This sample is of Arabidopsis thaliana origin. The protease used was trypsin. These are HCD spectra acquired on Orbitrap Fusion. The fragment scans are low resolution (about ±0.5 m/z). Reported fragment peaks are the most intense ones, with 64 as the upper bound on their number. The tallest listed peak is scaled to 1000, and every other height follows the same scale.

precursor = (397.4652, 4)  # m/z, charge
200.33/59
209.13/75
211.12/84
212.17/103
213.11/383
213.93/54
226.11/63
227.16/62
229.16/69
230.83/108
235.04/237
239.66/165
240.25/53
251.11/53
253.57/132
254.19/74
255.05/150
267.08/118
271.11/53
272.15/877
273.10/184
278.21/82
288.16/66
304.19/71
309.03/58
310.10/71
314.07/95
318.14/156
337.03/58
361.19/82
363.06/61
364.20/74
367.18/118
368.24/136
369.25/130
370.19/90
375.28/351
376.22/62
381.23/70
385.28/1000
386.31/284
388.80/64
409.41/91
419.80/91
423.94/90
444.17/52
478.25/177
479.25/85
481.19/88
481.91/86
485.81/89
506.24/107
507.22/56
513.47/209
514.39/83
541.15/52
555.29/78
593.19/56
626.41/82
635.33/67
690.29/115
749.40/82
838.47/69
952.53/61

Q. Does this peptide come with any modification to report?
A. Nope.

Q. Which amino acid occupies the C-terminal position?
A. R, arginine.

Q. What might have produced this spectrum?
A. RDPHENPDIKPIR (prob. 0.99)

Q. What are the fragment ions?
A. {"b(4)(2+)": 253.57, "b(2)": 272.15, "y(2)": 288.16, "b(5)(2+)": 318.14, "y(3)-NH3": 368.24, "b(6)(2+)": 375.28, "y(3)": 385.28, "y(3) M+1": 386.31, "y(7)(2+)": 419.80, "b(7)(2+)": 423.94, "b(8)(2+)": 481.19, "b(4)": 506.24, "y(4)": 513.47, "y(4) M+1": 514.39, "y(5)": 626.41, "b(5)": 635.33, "b(6)": 749.40, "y(7)": 838.47, "y(8)": 952.53}